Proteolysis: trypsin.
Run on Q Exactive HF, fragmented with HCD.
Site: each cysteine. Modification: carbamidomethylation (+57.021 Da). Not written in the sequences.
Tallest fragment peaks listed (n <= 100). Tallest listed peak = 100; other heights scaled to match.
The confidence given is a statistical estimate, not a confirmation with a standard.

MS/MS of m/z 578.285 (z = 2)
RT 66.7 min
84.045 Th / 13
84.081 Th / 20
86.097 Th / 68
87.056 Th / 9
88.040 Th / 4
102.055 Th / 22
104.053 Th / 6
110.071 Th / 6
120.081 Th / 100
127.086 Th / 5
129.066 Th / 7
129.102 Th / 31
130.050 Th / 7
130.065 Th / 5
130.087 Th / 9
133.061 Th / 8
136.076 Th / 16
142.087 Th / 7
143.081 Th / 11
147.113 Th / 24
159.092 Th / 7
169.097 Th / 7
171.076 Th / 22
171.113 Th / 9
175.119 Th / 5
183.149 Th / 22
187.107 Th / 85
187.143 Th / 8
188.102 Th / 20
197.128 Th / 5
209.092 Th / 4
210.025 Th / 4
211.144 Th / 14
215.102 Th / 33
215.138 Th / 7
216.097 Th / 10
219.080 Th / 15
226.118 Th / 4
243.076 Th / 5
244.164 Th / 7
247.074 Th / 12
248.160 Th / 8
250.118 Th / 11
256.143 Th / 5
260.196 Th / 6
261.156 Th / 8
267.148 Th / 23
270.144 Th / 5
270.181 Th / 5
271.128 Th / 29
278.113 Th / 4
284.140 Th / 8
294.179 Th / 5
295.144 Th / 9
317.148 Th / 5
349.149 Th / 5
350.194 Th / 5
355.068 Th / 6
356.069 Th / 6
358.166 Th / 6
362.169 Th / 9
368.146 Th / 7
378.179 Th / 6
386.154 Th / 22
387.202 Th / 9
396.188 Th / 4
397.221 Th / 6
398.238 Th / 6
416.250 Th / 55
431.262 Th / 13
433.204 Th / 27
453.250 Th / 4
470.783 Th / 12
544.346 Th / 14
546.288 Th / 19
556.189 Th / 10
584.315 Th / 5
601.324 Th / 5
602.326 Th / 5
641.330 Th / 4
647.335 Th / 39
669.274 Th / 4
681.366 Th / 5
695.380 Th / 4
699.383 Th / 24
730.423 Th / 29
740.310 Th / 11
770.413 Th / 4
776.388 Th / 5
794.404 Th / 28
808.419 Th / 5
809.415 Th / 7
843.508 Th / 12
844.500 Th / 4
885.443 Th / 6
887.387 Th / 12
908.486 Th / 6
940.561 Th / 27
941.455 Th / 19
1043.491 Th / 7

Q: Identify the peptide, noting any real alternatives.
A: [+27.9949]-LEDAPWPATK
Confidence: 85%
Competing matches: none

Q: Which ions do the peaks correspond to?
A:
- 84.05: Imm-E-H2O
- 84.08: Imm-K-NH3
- 86.10: Imm-L/I
- 88.04: Imm-D
- 102.06: Imm-E
- 129.10: y1-H2O
- 130.09: y1-NH3
- 142.09: b1
- 147.11: y1
- 159.09: Imm-W
- 248.16: y2
- 270.14: PAT internal
- 271.13: b2
- 350.19: y6^2
- 368.15: b3-H2O
- 386.15: b3
- 398.24: y4-H2O
- 416.25: y4
- 584.32: y5-H2O
- 602.33: y5
- 681.37: y6-H2O
- 699.38: y6
- 770.41: y7
- 885.44: y8

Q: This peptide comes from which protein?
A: DUF2795 domain-containing protein (PBR_2310, D8DU45), residues 11 to 20.

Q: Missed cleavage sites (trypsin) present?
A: Count: 0.